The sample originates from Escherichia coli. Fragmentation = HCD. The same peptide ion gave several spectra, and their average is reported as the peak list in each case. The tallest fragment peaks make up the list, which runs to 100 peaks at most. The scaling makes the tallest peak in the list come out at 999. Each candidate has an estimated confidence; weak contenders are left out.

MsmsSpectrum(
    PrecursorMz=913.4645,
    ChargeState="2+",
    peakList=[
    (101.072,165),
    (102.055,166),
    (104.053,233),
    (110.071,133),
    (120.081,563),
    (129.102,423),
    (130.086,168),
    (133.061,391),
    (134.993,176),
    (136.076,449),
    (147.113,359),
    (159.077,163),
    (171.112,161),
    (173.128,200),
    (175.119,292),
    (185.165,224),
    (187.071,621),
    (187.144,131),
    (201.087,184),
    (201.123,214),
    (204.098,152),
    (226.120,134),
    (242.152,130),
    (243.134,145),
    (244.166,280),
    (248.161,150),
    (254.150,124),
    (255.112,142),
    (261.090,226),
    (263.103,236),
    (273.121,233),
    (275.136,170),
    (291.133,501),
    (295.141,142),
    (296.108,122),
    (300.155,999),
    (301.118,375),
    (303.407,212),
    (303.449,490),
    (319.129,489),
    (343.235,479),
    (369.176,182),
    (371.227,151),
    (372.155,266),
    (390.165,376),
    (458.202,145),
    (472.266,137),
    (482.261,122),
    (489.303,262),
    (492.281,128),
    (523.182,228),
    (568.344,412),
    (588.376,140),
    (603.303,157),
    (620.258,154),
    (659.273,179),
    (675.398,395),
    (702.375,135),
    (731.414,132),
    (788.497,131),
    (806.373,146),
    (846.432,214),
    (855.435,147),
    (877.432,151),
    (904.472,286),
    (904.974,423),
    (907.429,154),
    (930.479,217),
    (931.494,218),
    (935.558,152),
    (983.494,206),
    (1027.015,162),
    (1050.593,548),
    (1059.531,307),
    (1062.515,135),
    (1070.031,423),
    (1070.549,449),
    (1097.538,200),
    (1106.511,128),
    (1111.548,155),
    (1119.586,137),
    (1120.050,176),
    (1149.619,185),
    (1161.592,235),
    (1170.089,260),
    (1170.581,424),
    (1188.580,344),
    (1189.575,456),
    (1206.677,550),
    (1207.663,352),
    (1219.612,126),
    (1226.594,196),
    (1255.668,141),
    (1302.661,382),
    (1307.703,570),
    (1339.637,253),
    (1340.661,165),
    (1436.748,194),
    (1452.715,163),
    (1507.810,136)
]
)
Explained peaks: y13 1307.703, immonium F 120.081, y12 1206.677, y10 1050.593, a2 291.133, b2 319.129, y3-H2O 343.235, parent-NH3^2 904.974, y1-H2O 129.102, y7 675.398, b3 390.165, b2-H2O 301.118, y1 147.113, y12+i 1207.663, parent-H2O^2 904.472, b3-H2O 372.155, y5 489.303, y14 1436.748, b6-H2O 659.273, y1-NH3 130.086, immonium E 102.055, b5 620.258, y9 935.558, y2 248.161, y6 588.376, y5-NH3 472.266, y15 1507.810, y8 788.497, internal GAL 242.152
Top candidate: [+42.0106]-EFAETGVDFISVGALTK
Estimated probability: 0.99
Could also be: -
Calculated monoisotopic mass: 1824.9145 Da | Matched intensity: 36% | Bond coverage: 12 of 16 | Protein: Nicotinate-nucleotide pyrophosphorylase [carboxylating] (nadC, P30011) | Protein positions: 269-285 | Protein's organism: Escherichia coli